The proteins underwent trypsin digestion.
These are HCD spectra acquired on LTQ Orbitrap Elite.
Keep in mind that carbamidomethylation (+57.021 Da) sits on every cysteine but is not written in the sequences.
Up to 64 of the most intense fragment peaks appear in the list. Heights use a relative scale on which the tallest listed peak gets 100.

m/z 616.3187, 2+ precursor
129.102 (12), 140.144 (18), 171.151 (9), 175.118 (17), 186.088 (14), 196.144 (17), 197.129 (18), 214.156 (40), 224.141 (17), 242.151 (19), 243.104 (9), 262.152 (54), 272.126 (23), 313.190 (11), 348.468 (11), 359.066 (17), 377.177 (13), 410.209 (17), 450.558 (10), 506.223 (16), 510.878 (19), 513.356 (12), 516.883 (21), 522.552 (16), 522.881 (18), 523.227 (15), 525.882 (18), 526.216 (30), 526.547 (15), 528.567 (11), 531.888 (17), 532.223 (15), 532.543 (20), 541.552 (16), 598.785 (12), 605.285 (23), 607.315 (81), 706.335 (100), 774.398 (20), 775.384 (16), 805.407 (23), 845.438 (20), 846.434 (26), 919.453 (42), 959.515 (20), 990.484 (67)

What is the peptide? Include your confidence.
QLANVTVEDSR
Confidence: 99%

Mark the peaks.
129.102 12 n/a
140.144 18 n/a
171.151 9 n/a
175.118 17 y1
186.088 14 int AN
196.144 17 n/a
197.129 18 n/a
214.156 40 a2
224.141 17 b2-H2O
242.151 19 b2
243.104 9 n/a
262.152 54 y2
272.126 23 n/a
313.190 11 b3
348.468 11 n/a
359.066 17 n/a
377.177 13 y3
410.209 17 b4-NH3
450.558 10 n/a
506.223 16 y4
510.878 19 n/a
513.356 12 n/a
516.883 21 n/a
522.552 16 n/a
522.881 18 n/a
523.227 15 n/a
525.882 18 n/a
526.216 30 n/a
526.547 15 n/a
528.567 11 n/a
531.888 17 n/a
532.223 15 n/a
532.543 20 n/a
541.552 16 n/a
598.785 12 n/a
605.285 23 y5
607.315 81 precursor-H2O²⁺
706.335 100 y6
774.398 20 n/a
775.384 16 n/a
805.407 23 y7
845.438 20 n/a
846.434 26 n/a
919.453 42 y8
959.515 20 n/a
990.484 67 y9

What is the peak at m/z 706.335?
At m/z 706.335: y6, corresponding to the last 6 residues (TVEDSR), charge 1+.

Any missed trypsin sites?
No, none.

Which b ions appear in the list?
b2 and b3.